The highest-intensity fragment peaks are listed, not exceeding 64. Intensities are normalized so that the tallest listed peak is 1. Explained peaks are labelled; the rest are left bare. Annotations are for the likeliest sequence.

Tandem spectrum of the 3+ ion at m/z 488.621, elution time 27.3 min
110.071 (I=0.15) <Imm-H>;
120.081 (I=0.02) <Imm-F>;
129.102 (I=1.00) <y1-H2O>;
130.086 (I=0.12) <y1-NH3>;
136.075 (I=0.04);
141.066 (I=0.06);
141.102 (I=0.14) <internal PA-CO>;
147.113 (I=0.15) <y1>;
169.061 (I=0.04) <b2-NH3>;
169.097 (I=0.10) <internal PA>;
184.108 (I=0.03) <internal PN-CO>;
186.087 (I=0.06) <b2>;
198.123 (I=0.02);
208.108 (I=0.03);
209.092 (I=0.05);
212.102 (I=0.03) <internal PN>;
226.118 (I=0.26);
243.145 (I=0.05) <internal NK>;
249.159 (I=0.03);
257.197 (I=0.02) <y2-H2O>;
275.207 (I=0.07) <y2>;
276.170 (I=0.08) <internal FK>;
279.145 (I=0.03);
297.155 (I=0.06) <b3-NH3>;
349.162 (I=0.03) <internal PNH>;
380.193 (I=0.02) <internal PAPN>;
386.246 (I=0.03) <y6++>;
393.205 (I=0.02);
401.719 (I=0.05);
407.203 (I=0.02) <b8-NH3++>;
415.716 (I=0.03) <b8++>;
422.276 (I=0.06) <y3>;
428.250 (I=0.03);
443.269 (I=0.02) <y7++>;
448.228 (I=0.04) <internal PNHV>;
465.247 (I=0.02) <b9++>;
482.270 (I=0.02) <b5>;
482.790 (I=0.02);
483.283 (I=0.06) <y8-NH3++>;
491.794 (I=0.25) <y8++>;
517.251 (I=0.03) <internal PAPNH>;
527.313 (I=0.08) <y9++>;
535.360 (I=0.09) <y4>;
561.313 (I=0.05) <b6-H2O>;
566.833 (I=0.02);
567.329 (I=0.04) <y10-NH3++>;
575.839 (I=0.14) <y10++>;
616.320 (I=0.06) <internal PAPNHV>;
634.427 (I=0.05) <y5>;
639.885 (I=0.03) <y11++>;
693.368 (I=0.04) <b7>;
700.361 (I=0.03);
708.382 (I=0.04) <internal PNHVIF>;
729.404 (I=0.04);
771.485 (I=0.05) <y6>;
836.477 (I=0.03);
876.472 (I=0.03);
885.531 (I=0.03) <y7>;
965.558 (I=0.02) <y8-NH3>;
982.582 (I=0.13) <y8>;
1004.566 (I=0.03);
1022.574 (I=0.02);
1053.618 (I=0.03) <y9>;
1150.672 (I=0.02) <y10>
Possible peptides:
1. ANKPAPNHVIFKK: near certain
Formula: C68H110N20O16 | Theoretical neutral mass: 1462.8409 Da | Bonds covered: 11 of 12 | Protein match: S-arrestin (SAG, P08168) | Position in protein: 3-15 | Species: Bos taurus | Neutral mass: 1462.841 Da

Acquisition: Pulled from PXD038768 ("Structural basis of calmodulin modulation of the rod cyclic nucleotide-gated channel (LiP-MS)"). Sample from Bos taurus. The sample: material: rod outer segment membranes. Enzyme used for proteolysis: trypsin. The measurements used Orbitrap Exploris 480 as the mass spectrometer and HCD for fragmentation.